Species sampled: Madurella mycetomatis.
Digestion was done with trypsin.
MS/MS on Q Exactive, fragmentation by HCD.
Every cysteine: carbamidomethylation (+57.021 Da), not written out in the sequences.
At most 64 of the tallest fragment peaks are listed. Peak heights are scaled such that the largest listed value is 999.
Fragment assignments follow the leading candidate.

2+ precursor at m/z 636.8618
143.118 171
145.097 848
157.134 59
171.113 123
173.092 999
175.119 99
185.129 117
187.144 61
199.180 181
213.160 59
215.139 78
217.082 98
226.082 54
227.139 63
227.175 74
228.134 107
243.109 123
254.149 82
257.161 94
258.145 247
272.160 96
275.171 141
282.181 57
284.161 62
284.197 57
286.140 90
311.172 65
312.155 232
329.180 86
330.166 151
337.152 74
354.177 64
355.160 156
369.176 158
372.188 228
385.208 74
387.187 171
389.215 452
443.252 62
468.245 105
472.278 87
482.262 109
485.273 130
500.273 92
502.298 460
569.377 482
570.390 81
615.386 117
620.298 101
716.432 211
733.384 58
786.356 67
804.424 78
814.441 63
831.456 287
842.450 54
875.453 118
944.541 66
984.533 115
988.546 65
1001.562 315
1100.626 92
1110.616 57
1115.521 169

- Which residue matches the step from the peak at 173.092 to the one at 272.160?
  The residue mass of valine (V) is 99.068, which matches the gap of 99.068.

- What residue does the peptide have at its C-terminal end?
  Lysine, written K.

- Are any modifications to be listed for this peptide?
  None to report.

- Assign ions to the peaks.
  y2 +QK at 275.171 | y3 +N at 389.215 | y4 +L at 502.298 | y5 +I at 615.386 | y6 +T at 716.432 | y7 +D at 831.456 | y8 +L at 944.541 | y9 +G at 1001.562 | y10 +V at 1100.626 | b2 +TA at 173.092 | b3 +V at 272.160 | b4 +G at 329.180 | y2-H2O at 257.161 | y2-NH3 at 258.145 | y3-NH3 at 372.188 | y4-NH3 at 485.273 | y9-NH3 at 984.533 | b3-H2O at 254.149 | b4-H2O at 311.172 | a2 at 145.097 | AV-CO internal at 143.118 | AV internal at 171.113 | TI-CO internal at 187.144 | IL-CO internal at 199.180 | TI internal at 215.139 | DT internal at 217.082 | IL internal at 227.175 | LN internal at 228.134 | NQ internal at 243.109 | GLD internal at 286.140 | LDT-H2O internal at 312.155 | LDT internal at 330.166 | VGLD internal at 385.208 | GLDT internal at 387.187 | LDTI internal at 443.252

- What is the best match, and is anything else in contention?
  TAVGLDTILNQK [0.99]